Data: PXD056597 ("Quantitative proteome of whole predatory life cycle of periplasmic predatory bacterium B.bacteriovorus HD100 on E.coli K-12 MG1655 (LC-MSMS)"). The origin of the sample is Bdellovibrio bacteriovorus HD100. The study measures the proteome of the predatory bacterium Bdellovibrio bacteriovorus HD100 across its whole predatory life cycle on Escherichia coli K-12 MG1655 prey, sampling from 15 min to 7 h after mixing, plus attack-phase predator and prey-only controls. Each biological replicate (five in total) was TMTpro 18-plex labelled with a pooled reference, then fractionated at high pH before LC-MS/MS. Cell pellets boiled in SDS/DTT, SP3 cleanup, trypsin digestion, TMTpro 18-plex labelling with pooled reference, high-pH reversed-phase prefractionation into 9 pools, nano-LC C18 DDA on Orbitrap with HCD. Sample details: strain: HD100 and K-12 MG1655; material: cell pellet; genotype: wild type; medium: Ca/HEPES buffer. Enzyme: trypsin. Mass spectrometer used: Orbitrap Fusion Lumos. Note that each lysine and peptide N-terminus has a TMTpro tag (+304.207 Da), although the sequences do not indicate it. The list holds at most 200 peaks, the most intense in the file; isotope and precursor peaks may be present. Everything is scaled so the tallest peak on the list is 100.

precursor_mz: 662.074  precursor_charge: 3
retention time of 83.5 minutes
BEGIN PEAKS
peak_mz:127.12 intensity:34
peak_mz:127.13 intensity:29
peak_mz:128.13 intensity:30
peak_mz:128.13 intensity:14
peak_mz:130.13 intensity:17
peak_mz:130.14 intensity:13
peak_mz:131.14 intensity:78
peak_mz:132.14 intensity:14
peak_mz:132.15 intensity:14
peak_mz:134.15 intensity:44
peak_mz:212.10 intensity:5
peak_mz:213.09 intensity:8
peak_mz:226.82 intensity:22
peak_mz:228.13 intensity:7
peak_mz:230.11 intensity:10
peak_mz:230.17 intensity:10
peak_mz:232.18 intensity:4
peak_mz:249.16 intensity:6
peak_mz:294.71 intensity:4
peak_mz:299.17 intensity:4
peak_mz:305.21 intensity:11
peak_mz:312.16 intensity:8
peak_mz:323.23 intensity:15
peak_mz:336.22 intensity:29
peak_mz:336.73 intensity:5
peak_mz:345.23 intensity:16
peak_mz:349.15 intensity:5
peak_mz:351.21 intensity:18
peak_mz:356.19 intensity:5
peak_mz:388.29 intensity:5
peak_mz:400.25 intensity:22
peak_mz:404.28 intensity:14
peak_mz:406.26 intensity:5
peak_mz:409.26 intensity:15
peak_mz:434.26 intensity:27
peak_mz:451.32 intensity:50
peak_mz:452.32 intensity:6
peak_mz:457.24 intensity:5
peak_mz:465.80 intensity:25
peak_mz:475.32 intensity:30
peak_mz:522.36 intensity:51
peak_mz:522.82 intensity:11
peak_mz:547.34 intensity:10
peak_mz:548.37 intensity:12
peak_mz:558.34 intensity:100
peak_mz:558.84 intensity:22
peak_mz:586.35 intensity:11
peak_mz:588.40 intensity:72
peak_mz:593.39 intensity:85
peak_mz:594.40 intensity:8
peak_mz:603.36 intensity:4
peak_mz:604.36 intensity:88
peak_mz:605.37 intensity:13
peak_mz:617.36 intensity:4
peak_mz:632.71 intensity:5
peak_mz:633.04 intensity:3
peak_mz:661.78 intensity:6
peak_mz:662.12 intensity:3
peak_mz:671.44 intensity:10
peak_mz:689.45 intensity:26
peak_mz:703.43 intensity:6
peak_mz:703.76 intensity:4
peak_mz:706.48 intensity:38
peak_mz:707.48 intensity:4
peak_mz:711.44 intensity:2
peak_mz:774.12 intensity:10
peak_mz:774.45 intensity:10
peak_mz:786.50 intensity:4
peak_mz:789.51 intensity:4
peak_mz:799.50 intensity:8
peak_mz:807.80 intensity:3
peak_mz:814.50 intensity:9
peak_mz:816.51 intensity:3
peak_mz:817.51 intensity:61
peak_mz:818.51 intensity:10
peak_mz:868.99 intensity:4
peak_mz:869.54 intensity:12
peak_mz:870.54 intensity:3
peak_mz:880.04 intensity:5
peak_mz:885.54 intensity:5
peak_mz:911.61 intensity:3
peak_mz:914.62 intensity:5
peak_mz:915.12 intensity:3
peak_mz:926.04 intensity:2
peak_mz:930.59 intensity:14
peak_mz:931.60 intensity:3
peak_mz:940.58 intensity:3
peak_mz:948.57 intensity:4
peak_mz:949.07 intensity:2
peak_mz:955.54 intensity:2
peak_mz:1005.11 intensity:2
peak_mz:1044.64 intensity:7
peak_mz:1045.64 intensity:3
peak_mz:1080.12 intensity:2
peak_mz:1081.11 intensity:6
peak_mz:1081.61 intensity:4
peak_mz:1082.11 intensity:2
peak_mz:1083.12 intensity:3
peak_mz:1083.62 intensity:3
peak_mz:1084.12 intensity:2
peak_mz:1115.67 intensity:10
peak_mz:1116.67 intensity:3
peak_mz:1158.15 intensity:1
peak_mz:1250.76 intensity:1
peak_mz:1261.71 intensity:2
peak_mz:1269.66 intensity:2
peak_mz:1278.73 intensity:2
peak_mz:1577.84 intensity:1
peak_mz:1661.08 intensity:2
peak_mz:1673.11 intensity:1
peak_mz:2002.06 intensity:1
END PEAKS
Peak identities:
reporter 127.12
reporter 127.13
reporter 128.13
reporter 128.13
reporter 130.13
reporter 130.14
reporter 131.14
reporter 132.14
reporter 132.15
reporter 134.15
int TQ-H2O 212.10
int LN 228.13
int TQ 230.11
int LNA 299.17
intact tag 305.21
y4-NH3++ 345.23
int NAY 349.15
int QLN 356.19
b1+ 404.28
y1+ 451.32
y1+ 13C 452.32
int TQLN 457.24
b2+ 475.32
y2+ 522.36
b3+ 588.40
y3+ 593.39
y3+ 13C 594.40
b4-H2O+ 671.44
b4+ 689.45
y4+ 706.48
y4+ 13C 707.48
a5+ 789.51
b5-H2O+ 799.50
b5+ 817.51
b5+ 13C 818.51
y5+ 869.54
y5+ 13C 870.54
b6+ 930.59
b6+ 13C 931.60
y6+ 940.58
b7+ 1044.64
b7+ 13C 1045.64
b8+ 1115.67
b8+ 13C 1116.67
b9-NH3+ 1261.71
b9+ 1278.73
Matches:
  VAITQLNAYIAAK 0.99
Modified residues: only the fixed ones
Bond coverage: 12 of 12
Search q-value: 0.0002
From protein: Glycine--tRNA ligase (glyQS, Q6MNT9)
Location: 428-440
Organism: Bdellovibrio bacteriovorus
Measured neutral mass: 1983.200 Da